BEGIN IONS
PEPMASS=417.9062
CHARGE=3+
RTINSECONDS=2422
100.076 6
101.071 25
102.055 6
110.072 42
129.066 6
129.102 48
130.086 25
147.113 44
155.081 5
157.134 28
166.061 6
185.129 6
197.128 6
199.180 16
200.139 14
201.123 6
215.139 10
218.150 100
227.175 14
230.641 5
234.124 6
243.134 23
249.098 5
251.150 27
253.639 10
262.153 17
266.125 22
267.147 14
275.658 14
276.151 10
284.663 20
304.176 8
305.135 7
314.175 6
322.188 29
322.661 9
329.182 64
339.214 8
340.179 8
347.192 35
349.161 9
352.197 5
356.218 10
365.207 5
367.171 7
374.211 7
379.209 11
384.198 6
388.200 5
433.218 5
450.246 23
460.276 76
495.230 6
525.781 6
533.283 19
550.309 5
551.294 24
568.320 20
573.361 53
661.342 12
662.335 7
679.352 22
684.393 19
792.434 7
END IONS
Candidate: ALHQTQLLEAK (99%)
PTMs: none | Molecular formula: C55H94N16O17 | Monoisotopic mass: 1250.6983 Da | Intensity explained: 83% | Cleavages seen: 9 of 10 | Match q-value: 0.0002 | Species: Segatella baroniae | Observed mass: 1250.697 Da | Order taken from the database: A1-L2
Peak labels:
101.071  imm. Q
102.055  imm. E
110.072  imm. H
129.102  y1-H2O
130.086  y1-NH3
147.113  y1
157.134  a2
185.129  b2
199.180  int. LL-CO
200.139  y2-H2O
201.123  y2-NH3
215.139  int. LE-CO
218.150  y2
227.175  int. LL
230.641  y4(2+)
243.134  int. LE
251.150  int. LH
266.125  int. HQ
267.147  b5-H2O(2+)
276.151  b5(2+)
304.176  b3-H2O
322.188  b3
329.182  y3-H2O
340.179  b6(2+)
347.192  y3
349.161  int. HQT-H2O
356.218  int. LLE
367.171  int. HQT
379.209  int. LHQ
433.218  b4-NH3
450.246  b4
460.276  y4
495.230  int. HQTQ
525.781  y9-NH3(2+)
533.283  b5-H2O
551.294  b5
573.361  y5
661.342  b6-H2O
679.352  b6
684.393  y6-NH3
792.434  b7

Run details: The biological source of the sample is Segatella baroniae B14. Sample details: strain: B14; material: cells; medium: M2-B. Digestion protease: trypsin. Recorded with HCD fragmentation (instrument: Q Exactive HF).